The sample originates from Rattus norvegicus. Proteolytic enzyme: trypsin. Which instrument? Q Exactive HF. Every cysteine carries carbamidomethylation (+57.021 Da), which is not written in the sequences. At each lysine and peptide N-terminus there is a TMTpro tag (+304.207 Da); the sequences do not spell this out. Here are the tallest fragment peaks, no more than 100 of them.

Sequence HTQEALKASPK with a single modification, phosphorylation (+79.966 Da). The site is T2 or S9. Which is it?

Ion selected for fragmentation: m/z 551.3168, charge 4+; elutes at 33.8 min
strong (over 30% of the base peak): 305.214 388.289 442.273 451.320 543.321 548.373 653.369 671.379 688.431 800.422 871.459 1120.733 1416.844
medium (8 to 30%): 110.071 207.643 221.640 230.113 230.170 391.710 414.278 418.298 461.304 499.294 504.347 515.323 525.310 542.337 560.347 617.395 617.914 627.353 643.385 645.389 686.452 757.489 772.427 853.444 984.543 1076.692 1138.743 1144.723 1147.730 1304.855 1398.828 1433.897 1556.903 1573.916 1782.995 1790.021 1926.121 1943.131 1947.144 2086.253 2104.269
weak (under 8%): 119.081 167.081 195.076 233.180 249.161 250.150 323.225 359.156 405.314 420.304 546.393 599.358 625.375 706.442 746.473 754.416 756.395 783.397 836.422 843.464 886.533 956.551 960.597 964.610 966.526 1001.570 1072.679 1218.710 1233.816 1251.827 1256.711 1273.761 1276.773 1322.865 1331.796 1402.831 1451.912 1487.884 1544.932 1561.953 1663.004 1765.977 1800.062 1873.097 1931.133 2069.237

Looking at b3 at 671.379, b4 at 800.422 and b5 at 871.459, the match is with S9, not with T2. Modified at S9: HTQEALKAS(+79.97)PK.

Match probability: 99%
Interpreted peaks: 548.37 -> y2 | 871.46 -> b5 | 800.42 -> b4 | 442.27 -> b1 | 688.43 -> y4-H3PO4 | 671.38 -> b3 | 1120.73 -> y5-H3PO4 | 1416.84 -> b7 | 305.21 -> intact tag | 543.32 -> b2 | 653.37 -> b3-H2O | 451.32 -> y1 | 1304.86 -> y7-H3PO4 | 1433.90 -> y8-H3PO4 | 853.44 -> b5-H2O | 414.28 -> a1 | 617.40 -> y3-H3PO4 | 221.64 -> b1++ | 1556.90 -> b9-H3PO4 | 525.31 -> b2-H2O | 984.54 -> b6 | 772.43 -> a4 | 504.35 -> internal KA | 643.39 -> a3 | 110.07 -> H immonium | 1398.83 -> b7-H2O | 515.32 -> a2 | 391.71 -> b4-H2O++ | 230.11 -> internal TQ | 1218.71 -> y5 | 746.47 -> internal EALK | 546.39 -> internal LK | 1561.95 -> y9-H3PO4 | 1487.88 -> b8 | 783.40 -> b4-NH3 | 956.55 -> a6 | 966.53 -> b6-H2O | 843.46 -> a5 | 1233.82 -> y6-H3PO4 | 1331.80 -> y6 | 1663.00 -> y10-H3PO4 | 359.16 -> internal TQE | 1402.83 -> y7